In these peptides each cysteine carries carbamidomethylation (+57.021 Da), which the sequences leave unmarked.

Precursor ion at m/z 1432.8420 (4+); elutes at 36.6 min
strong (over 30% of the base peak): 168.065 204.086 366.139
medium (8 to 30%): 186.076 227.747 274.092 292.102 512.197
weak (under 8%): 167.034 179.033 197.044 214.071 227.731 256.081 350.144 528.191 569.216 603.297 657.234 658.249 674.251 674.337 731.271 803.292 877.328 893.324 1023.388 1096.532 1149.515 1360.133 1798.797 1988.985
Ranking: no reliable match
Neutral mass: 5727.339 Da

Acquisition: Proteolytic enzyme: trypsin. Fragmentation was done with HCD.